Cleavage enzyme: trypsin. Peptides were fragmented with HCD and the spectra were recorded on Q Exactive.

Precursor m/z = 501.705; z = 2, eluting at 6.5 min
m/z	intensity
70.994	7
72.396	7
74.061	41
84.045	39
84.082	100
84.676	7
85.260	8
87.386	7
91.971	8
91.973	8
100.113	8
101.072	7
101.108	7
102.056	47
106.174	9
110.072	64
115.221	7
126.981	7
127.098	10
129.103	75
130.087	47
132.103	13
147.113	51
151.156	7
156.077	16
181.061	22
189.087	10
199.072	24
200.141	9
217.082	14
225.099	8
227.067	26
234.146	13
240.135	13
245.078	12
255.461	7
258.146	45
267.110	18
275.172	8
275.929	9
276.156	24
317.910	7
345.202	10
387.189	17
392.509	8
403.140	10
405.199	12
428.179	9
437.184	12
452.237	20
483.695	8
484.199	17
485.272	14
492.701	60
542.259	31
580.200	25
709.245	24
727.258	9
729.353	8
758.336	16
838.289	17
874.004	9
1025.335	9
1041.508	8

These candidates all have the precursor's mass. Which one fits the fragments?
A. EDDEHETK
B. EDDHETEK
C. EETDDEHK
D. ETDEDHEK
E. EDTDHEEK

E. Matched ions (b and y): 4 for A, 6 for B, 2 for C, 4 for D and 8 for E.

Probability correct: 99%
Assigned peaks:
* 74.061 = imm. T
* 84.045 = imm. E-H2O
* 84.082 = imm. K-NH3
* 101.108 = imm. K
* 102.056 = a1
* 110.072 = imm. H
* 129.103 = y1-H2O
* 130.087 = y1-NH3
* 147.113 = y1
* 217.082 = a2
* 227.067 = b2-H2O
* 245.078 = b2
* 258.146 = y2-H2O
* 267.110 = internal HE
* 276.156 = y2
* 387.189 = y3-H2O
* 405.199 = y3
* 428.179 = y7-H2O++
* 437.184 = y7++
* 492.701 = precursor-H2O++
* 542.259 = y4
* 580.200 = b5-H2O
* 709.245 = b6-H2O
* 727.258 = b6
* 758.336 = y6
* 838.289 = b7-H2O